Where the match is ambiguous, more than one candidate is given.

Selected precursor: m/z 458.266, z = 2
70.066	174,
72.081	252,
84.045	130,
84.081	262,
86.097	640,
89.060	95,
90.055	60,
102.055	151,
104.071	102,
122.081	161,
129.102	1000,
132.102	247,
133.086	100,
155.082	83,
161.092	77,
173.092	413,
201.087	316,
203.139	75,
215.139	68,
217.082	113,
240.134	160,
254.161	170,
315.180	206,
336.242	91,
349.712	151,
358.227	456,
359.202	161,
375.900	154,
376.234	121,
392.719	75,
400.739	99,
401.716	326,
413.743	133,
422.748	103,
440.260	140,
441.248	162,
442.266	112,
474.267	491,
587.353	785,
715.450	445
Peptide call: AEKLARDL
Certainty: 80%
Runners-up: AEKLDRLA 15%
The fragments do not clearly separate these candidates.
Explained peaks (best match): 587.35 -> y5; 86.10 -> immonium L/I; 474.27 -> y4; 358.23 -> y6(2+); 715.45 -> y6; 173.09 -> a2; 201.09 -> b2; 84.08 -> immonium K-17; 132.10 -> y1; 102.06 -> immonium E; 349.71 -> y6-17(2+); 413.74 -> y7-18(2+); 84.05 -> immonium E-18; 442.27 -> b4; 422.75 -> y7(2+); 392.72 -> b7(2+)

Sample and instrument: The sample material stems from Homo sapiens. Experimental condition: strain: HMy2.C1R transfected with HLA-B*40:02; material: B lymphoblastoid cells; extract: HLA class I-bound peptides (W6/32 immunoaffinity, acid elution). The analysis was done without digesting the sample with a protease. Instrument used: Q Exactive. Fragmentation used: HCD.